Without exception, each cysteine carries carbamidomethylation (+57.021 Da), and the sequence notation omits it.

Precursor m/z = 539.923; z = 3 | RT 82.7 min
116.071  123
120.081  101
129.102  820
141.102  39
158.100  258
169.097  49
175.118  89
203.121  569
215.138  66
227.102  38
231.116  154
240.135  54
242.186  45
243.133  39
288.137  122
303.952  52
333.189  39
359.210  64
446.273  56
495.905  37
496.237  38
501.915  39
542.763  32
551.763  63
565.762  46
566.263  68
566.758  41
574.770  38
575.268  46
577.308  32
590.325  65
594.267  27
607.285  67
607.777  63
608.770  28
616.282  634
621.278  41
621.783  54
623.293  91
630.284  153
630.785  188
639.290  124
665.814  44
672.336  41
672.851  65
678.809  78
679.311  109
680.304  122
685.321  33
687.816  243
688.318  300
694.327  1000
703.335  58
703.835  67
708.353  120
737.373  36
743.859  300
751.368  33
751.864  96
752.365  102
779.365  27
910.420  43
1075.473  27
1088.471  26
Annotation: {"120.081": "F immonium", "141.102": "int. PA-CO", "169.097": "int. PA", "175.118": "y1+", "203.121": "a2+", "215.138": "int. LT", "231.116": "b2+", "240.135": "int. PAA", "288.137": "b3+", "333.189": "y3+", "446.273": "y4+", "577.308": "y5+", "607.285": "y11-H2O++", "607.777": "y11-NH3++", "616.282": "y11++", "665.814": "y12++", "685.321": "y13-H2O++", "694.327": "y13++", "708.353": "y6+", "743.859": "y14++", "910.420": "b9+"}
Proposed peptides:
1) MVGVPAAFDMMLTGR with a sodium ion in place of a proton (+21.982 Da); the site is not settled - 0.90
Taxon: Mus musculus; Measured neutral mass: 1616.747 Da

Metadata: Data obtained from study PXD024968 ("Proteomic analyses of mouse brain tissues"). Biological source: Mus musculus. The proteins were cleaved with trypsin. Spectra were recorded on Q Exactive HF using HCD fragmentation.